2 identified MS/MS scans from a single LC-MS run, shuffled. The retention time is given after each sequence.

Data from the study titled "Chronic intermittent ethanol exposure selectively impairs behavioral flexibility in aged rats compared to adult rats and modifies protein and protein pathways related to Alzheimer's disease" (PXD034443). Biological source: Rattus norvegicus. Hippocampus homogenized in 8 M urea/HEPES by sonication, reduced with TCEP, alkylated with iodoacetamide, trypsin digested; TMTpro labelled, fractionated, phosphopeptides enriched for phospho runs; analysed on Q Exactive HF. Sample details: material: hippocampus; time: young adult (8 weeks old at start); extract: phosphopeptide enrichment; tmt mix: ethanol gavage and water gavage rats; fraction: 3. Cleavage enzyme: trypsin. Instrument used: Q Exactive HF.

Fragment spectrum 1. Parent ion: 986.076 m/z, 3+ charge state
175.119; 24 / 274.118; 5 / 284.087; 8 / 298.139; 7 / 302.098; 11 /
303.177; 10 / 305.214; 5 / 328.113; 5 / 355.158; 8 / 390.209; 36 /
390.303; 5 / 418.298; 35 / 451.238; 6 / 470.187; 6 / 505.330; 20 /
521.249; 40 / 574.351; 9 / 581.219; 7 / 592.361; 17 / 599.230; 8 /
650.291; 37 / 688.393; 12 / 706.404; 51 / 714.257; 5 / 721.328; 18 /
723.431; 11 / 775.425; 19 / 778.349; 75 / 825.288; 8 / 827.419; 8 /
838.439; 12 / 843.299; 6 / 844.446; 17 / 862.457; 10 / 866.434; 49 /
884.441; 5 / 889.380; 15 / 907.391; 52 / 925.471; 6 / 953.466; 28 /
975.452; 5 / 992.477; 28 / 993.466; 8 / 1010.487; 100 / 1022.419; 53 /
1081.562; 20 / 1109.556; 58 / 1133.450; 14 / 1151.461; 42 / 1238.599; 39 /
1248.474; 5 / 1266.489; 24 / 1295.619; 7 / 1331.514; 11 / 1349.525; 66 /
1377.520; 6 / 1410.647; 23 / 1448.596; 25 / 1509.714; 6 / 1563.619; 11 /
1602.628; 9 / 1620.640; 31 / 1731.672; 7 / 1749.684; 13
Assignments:
175.12	y1
303.18	y2
390.21	y3
521.25	y4
650.29	y5
721.33	y6
778.35	y7
907.39	y8
1022.42	y9
1151.46	y10
1266.49	y11
418.30	b1
505.33	b2
592.36	b3
706.40	b4
866.43	b5
953.47	b6
1010.49	b7
1109.56	b8
1238.60	b9
1295.62	b10
1410.65	b11
1509.71	b12
889.38	y8-18
1133.45	y10-18
1248.47	y11-18
1349.53	y12-98
1448.60	y13-98
1563.62	y14-98
1620.64	y15-98
1749.68	y16-98
574.35	b3-18
688.39	b4-18
992.48	b7-18
993.47	b7-17
390.30	a1
838.44	a5
925.47	a6
1081.56	a8
284.09	internal-EGD-18
302.10	internal-EGD
305.21	intact tag
Peptide: [TMTpro]-LSSNC[Carbamidomethyl]SGVEGDVT[Phospho]DEDEGAEMSQR (confidence 0.99)
Recorded at 73.8 min

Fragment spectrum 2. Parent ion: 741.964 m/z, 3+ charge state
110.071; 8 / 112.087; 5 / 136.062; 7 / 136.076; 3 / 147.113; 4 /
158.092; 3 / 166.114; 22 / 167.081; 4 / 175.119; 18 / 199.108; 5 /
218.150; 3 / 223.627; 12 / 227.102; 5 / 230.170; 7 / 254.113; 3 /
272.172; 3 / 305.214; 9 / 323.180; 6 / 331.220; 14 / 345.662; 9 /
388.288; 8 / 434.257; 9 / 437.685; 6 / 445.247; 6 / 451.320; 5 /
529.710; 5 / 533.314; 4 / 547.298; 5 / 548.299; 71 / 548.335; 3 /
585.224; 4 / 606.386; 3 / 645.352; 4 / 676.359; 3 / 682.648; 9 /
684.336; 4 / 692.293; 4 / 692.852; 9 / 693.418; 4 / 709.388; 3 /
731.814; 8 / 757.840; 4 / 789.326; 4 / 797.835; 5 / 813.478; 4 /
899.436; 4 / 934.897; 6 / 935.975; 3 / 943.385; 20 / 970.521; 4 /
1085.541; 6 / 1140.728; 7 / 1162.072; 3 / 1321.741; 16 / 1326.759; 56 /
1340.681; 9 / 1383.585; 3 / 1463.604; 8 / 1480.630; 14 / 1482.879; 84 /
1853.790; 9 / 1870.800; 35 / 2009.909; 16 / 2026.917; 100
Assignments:
175.12	y1
331.22	y2
166.11	y2^2
223.63	y3^2
345.66	y5^2
434.26	b1
548.30	b2
645.35	b3
970.52	b6
1085.54	b7
158.09	y1-17
437.69	y7-98^2
112.09	imm(R-17)
305.21	intact tag
Peptide: [TMTpro]-ENPPVEDS[Phospho]S[Phospho]DEDDRR (confidence 0.99)
Recorded at 39.0 min